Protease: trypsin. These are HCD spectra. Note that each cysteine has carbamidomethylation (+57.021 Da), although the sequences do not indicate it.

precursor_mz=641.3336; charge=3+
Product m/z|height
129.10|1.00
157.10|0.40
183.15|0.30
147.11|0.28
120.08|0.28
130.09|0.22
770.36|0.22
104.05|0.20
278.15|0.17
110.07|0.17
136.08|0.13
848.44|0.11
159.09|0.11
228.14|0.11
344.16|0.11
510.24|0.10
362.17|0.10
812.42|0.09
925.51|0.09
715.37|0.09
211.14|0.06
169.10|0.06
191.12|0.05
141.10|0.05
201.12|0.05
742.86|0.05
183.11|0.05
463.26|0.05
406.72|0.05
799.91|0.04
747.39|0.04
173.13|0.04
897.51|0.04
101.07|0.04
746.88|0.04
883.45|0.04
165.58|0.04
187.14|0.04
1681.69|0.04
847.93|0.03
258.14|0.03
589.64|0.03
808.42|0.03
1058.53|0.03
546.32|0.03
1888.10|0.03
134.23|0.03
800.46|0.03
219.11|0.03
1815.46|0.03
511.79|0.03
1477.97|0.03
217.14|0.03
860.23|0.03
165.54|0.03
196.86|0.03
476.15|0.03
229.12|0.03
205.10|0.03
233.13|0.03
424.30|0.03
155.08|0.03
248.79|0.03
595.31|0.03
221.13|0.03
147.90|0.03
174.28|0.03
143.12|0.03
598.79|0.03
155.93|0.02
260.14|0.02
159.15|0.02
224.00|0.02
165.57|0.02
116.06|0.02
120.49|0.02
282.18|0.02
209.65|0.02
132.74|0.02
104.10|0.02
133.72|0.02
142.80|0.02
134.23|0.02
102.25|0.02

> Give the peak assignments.
129.10 (a2) | 157.10 (b2) | 183.15 (int(PL-28)) | 147.11 (y1) | 130.09 (y1-17) | 770.36 (y6) | 104.05 (immonium M) | 278.15 (y2) | 136.08 (immonium Y) | 159.09 (immonium W) | 228.14 (b3) | 344.16 (int(PYT-18)) | 510.24 (y4) | 362.17 (int(PYT)) | 812.42 (int(PLWMRQ)) | 211.14 (int(PL)) | 169.10 (int(AP)) | 141.10 (int(AP-28)) | 742.86 (y11^2) | 101.07 (immonium Q) | 883.45 (y7) | 847.93 (y13^2) | 205.10 (y3^2) | 260.14 (y2-18) | 282.18 (int(APL))

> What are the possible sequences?
GVAPLWMRQIPYTMMK, probability 99%